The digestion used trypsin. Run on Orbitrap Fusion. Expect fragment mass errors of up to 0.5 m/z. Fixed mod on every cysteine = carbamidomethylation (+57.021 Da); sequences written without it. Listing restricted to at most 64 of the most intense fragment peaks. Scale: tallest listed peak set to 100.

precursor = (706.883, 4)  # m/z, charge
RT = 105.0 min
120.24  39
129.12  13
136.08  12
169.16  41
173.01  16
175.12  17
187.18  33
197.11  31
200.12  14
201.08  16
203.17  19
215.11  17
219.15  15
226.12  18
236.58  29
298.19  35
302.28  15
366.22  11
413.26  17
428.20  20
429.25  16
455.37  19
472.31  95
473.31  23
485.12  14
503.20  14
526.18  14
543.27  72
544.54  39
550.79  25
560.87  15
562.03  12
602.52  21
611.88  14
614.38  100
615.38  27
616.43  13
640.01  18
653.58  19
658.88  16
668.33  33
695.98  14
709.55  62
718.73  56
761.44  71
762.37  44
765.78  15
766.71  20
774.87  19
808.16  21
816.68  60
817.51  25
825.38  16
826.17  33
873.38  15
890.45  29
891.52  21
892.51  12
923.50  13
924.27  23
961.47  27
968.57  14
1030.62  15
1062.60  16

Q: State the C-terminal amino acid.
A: The residue is arginine (R).

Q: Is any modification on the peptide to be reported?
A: No modifications to list.

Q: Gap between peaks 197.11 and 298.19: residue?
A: The residue matching the gap of 101.08 is threonine (T), residue mass 101.05.

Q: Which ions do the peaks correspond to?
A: y6 (614.38); y4 (472.31); y5 (543.27); y7 (761.44); b13-18^2 (709.55); b13^2 (718.73); y7 M+1 (762.37); a2 (169.16); imm. F (120.24); b3 (298.19); b12^2 (668.33); b2 (197.11); y8 (890.45); y6 M+1 (615.38); y9 (961.47); y4 M+1 (473.31); y8 M+1 (891.52); b14^2 (774.87); y1 (175.12); b4 (413.26); y10 (1062.60); b15^2 (825.38); b10^2 (560.87); b9^2 (503.20); b17-18^2 (923.50)

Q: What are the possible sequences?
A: PVTDVKHDLDTLTLTITAEFAAPVTR (99%)

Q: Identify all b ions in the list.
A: b2, b3, b4, b9, b10, b12, b13, b14 and b15.

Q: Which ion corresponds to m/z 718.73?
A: You are looking at b13^2 at m/z 718.73, which corresponds to the first 13 residues (PVTDVKHDLDTLT), charge 2+.